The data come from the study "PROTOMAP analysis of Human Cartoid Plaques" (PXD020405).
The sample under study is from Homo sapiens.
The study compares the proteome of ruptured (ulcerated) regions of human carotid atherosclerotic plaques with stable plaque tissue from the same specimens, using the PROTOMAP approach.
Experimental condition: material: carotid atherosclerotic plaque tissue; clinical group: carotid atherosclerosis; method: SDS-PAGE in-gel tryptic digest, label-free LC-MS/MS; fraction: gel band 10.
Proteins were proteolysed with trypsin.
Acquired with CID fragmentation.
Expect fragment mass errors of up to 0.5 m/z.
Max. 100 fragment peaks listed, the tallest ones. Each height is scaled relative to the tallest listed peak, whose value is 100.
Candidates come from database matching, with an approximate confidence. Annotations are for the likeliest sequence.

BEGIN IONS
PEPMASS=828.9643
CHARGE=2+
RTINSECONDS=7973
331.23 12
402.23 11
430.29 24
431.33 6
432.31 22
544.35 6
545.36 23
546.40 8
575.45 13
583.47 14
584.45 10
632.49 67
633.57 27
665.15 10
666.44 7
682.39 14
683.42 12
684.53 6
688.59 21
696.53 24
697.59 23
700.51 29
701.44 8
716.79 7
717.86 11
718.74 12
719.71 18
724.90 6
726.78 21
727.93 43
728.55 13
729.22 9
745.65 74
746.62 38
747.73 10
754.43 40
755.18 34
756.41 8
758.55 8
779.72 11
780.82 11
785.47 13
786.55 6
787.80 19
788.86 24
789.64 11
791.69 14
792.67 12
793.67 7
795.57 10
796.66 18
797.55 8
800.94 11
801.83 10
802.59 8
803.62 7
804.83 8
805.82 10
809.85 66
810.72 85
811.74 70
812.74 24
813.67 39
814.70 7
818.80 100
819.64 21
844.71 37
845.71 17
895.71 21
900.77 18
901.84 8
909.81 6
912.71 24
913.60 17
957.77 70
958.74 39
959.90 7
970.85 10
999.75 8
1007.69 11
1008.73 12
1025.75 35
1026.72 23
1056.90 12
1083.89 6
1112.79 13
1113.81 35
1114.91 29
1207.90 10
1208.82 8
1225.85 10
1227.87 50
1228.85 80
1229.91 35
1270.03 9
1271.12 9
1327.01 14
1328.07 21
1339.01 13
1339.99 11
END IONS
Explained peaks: 331.23 is b3 | 430.29 is b4 | 431.33 is b4 M+1 | 432.31 is y3 | 544.35 is b5 | 545.36 is y4 | 546.40 is y4 M+1 | 583.47 is b6-H2O | 632.49 is y5 | 633.57 is y5 M+1 | 682.39 is b7-H2O | 700.51 is b7 | 701.44 is b7 M+1 | 728.55 is y6-NH3 | 745.65 is y6 | 746.62 is y6 M+1 | 795.57 is b8-H2O | 813.67 is b8 | 814.70 is b8 M+1 | 844.71 is y7 | 845.71 is y7 M+1 | 895.71 is b9-NH3 | 912.71 is b9 | 913.60 is b9 M+1 | 957.77 is y8 | 958.74 is y8 M+1 | 1007.69 is b10-H2O | 1008.73 is b10-NH3 | 1025.75 is b10 | 1026.72 is b10 M+1 | 1056.90 is y9 | 1112.79 is b11 | 1113.81 is y10 | 1114.91 is y10 M+1 | 1207.90 is b12-H2O | 1225.85 is b12 | 1227.87 is y11 | 1327.01 is y12 | 1339.01 is b13 | 1339.99 is b13 M+1
Rank 1: SDQVNGVLVLSLLD(cam)K 70%; SDQVNGVLVLSLLDK(cam) 5%
Same sequence; the site is what is uncertain.
Measured neutral mass: 1655.914 Da